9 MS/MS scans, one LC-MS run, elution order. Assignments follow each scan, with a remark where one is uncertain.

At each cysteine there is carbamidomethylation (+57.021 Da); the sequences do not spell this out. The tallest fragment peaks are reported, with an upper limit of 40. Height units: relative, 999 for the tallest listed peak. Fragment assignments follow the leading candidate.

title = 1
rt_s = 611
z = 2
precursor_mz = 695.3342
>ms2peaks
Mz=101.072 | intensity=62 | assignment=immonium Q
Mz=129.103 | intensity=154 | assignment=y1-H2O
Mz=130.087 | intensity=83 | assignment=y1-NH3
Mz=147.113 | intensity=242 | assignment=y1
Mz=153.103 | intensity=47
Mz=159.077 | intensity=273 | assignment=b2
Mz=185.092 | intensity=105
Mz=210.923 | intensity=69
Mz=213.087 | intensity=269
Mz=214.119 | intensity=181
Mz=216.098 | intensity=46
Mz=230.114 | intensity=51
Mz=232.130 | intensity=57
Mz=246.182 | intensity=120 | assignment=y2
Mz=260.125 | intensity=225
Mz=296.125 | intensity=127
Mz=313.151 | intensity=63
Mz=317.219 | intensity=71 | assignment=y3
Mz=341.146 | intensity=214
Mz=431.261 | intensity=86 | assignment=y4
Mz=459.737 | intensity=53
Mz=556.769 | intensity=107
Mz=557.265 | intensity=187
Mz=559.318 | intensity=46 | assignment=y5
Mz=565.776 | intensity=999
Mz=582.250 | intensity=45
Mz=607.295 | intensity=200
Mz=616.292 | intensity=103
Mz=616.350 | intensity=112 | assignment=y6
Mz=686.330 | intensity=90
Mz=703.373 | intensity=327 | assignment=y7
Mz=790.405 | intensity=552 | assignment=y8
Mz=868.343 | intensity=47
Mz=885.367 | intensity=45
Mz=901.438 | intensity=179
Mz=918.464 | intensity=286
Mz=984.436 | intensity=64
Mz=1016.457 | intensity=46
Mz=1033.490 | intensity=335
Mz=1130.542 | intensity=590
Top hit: TGMPDPSSGQNAVK with an M+1 precursor [near certain, 99%]

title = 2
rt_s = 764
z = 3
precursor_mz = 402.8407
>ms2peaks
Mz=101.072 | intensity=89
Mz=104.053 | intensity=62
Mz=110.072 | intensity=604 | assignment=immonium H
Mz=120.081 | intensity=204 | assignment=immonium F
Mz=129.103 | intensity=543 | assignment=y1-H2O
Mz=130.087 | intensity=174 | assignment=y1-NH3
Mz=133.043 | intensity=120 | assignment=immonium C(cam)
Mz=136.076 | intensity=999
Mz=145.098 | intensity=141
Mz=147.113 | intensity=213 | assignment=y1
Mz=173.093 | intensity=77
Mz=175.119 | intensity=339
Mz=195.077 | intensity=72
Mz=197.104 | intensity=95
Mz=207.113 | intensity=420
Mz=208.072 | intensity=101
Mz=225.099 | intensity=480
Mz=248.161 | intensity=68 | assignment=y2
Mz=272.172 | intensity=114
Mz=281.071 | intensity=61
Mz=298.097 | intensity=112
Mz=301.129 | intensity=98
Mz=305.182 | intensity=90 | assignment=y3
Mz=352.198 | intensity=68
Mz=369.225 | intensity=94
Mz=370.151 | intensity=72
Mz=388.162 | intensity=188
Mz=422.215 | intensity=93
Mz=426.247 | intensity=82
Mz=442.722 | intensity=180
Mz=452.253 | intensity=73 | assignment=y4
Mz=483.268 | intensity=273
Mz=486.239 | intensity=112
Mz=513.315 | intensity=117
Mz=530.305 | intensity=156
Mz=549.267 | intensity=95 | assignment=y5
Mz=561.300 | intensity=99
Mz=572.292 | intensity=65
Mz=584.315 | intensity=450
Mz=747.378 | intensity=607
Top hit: TCHCVN(-17.03)FGTK [likely, 70%]; or other [long shot, 30%]

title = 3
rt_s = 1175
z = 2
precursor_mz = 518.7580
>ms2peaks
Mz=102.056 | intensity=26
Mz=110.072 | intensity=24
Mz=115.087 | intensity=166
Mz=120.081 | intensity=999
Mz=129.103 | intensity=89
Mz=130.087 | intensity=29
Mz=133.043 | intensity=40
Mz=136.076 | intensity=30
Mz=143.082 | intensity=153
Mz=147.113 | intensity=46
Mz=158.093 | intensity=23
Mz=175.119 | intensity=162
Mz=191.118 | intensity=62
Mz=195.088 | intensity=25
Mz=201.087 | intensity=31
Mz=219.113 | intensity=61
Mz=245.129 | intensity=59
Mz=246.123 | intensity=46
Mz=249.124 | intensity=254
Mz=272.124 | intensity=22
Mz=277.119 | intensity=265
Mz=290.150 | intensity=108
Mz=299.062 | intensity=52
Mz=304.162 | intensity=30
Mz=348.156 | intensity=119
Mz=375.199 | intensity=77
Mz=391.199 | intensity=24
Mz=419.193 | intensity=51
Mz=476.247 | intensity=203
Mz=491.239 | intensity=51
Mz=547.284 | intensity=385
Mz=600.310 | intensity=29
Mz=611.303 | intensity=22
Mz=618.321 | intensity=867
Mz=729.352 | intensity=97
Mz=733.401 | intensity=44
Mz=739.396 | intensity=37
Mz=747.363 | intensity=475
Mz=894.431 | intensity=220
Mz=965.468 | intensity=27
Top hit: no reliable match

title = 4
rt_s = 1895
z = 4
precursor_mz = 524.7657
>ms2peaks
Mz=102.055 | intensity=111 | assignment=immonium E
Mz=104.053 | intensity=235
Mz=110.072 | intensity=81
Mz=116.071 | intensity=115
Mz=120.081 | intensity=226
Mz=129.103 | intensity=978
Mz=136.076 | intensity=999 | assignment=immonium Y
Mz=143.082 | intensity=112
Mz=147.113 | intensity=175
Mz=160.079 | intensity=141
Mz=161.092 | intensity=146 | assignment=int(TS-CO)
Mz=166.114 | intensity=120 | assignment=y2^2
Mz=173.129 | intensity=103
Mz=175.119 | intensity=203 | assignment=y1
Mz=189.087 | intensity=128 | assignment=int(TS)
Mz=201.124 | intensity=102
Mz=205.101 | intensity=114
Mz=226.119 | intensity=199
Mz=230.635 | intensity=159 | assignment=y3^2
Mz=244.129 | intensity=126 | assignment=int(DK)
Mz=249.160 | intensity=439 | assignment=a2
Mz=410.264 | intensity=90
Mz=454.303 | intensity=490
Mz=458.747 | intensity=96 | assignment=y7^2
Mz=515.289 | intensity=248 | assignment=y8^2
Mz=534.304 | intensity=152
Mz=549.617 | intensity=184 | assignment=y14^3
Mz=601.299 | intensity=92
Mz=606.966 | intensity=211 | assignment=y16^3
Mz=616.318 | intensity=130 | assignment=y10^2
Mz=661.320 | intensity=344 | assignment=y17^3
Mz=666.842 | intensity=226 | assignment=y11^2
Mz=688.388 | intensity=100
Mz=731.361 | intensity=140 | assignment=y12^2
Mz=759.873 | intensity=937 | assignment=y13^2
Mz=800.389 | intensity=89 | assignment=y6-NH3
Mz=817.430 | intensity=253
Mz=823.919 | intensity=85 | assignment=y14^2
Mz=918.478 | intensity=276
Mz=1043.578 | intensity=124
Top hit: LYGDKGETSDIVLEDERR with an M+1 precursor [near certain, 99%]

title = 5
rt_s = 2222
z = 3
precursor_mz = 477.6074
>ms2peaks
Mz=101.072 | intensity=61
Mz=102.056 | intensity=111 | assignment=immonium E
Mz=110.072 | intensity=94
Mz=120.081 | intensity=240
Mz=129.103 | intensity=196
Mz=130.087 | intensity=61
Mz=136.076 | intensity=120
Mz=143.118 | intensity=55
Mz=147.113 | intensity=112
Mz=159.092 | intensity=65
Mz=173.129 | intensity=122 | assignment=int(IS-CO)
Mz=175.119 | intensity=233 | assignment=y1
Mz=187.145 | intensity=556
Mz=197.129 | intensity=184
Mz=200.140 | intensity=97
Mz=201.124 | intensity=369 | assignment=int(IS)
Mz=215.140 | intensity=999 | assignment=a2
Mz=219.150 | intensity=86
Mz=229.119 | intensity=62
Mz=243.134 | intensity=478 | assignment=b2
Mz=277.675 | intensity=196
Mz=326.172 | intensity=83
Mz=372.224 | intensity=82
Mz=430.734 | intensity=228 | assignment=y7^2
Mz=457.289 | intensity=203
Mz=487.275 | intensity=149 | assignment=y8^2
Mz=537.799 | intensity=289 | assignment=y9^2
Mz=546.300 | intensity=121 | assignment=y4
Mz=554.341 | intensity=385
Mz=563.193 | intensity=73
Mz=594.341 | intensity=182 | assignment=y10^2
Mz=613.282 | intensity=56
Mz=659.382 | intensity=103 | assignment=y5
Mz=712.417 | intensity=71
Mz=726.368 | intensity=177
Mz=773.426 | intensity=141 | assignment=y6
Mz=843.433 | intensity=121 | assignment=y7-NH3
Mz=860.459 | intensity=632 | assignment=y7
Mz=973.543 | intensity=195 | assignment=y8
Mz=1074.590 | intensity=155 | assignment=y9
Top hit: LEITISNLNKER with an M+1 precursor [near certain, 99%]

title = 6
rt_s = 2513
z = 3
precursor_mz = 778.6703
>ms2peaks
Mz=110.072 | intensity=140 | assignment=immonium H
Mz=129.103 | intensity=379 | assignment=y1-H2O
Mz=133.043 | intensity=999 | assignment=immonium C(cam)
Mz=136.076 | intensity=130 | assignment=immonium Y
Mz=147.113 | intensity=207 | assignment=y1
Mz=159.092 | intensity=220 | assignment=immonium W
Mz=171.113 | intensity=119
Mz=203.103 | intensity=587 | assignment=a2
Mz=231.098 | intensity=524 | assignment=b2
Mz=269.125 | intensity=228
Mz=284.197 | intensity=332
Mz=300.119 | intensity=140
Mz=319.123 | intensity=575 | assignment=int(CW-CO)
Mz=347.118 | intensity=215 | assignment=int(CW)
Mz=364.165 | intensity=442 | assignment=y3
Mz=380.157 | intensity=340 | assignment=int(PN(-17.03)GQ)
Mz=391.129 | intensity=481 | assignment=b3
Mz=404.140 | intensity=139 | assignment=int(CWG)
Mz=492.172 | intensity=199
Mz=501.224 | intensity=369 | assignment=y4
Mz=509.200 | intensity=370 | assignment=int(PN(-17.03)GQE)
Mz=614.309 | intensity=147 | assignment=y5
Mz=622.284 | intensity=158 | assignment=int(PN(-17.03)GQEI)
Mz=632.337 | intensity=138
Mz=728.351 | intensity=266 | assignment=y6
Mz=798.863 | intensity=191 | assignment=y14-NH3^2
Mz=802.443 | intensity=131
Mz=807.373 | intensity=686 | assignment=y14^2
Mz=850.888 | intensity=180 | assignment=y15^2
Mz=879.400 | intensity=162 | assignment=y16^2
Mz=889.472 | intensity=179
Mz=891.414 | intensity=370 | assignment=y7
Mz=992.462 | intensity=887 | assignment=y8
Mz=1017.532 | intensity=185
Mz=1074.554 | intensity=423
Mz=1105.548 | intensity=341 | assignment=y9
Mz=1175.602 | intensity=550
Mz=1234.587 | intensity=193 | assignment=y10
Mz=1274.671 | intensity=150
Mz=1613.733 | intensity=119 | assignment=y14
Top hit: TECWGSPN(-17.03)GQEITYNLHGCK [toss-up, 55%]; or TECWGSPNGQ(-17.03)EITYNLHGCK [long shot, 15%]; or other [long shot, 30%]
The peaks do not settle the modification site.

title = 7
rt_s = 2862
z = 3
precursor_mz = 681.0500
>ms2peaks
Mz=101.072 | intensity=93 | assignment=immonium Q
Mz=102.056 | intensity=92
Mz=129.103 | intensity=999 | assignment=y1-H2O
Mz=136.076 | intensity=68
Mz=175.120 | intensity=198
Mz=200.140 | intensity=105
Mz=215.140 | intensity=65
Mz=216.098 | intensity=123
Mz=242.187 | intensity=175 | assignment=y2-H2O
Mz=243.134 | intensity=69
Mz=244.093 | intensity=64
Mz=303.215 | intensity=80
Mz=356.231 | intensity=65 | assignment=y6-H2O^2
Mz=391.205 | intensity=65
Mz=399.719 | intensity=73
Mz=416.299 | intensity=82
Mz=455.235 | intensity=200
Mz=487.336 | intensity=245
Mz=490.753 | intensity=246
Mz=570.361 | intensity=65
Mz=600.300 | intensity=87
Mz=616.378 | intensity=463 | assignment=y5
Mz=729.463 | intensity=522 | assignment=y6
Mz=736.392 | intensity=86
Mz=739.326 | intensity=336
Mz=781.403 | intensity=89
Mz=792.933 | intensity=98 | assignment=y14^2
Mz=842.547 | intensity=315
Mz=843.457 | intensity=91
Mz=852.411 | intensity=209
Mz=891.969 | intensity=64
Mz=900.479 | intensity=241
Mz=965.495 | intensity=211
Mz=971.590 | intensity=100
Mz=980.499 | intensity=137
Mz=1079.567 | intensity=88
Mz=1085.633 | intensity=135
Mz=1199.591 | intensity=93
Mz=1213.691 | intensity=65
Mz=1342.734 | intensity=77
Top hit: KVIDM(+15.99)HTNIATALLDQIK with an M+1 precursor [long shot, 35%]; or KVIDMH(+15.99)TNIATALLDQIK with an M+1 precursor [long shot, 5%]; or other [toss-up, 60%]
The peaks do not settle the modification site.

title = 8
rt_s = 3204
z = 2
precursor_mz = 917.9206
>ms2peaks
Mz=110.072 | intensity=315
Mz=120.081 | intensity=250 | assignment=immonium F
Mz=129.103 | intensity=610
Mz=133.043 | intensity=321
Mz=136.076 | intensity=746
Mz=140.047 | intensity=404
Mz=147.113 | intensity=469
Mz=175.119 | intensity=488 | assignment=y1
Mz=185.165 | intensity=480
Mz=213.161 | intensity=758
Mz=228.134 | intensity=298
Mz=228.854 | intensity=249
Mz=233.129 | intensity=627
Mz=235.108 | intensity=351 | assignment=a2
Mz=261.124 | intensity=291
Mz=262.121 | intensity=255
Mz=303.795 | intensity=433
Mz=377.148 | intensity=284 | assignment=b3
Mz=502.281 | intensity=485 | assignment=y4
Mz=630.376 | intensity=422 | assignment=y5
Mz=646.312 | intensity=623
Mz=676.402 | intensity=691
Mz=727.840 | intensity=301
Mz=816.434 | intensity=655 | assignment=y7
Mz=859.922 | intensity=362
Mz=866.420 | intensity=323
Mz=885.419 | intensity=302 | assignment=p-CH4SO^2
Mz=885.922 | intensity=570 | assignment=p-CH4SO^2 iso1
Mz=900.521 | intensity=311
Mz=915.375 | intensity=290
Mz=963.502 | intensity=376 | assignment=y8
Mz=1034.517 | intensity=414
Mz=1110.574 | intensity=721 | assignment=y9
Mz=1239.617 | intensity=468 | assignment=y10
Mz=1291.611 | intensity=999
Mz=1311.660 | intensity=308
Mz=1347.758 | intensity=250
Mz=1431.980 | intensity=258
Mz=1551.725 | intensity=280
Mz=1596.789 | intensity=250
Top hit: DFNM(+15.99)AEFFGEKPVMR with an M+1 precursor [near certain, 99%]

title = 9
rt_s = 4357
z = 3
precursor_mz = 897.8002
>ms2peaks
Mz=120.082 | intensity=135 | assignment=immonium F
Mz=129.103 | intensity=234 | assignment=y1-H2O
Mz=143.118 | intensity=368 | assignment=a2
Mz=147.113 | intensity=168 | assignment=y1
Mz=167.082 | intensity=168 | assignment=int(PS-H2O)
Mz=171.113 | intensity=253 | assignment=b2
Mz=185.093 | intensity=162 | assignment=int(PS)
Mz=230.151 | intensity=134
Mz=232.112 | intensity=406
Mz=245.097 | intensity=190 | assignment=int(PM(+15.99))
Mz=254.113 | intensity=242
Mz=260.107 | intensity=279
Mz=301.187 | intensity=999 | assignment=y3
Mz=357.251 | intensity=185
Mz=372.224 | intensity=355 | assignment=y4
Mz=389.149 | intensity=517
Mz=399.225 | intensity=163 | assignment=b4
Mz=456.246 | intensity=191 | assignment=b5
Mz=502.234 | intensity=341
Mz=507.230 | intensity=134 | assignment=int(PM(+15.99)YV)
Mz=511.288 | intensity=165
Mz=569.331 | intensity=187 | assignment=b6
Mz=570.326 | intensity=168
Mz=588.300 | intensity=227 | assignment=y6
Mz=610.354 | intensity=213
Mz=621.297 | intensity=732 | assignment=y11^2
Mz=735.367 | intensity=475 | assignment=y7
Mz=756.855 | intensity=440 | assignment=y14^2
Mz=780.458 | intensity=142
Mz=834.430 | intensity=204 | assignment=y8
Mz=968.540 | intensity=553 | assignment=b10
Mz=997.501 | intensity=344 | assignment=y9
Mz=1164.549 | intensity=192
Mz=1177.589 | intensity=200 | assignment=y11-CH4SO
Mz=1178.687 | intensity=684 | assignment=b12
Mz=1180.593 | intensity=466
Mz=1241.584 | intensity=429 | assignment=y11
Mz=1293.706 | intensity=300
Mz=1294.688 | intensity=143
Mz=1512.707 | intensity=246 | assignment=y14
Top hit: GIIDGIVKGN(+0.98)PLPSSPM(+15.99)YVFTDAPGK with an M+1 precursor [very likely, 90%]

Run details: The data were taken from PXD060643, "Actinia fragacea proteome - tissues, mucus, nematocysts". Species: Actinia fragacea. The sample: extract: SDT buffer protein extract, trypsin digest. Proteins were cut into peptides with trypsin. Acquired on Q Exactive HF with HCD.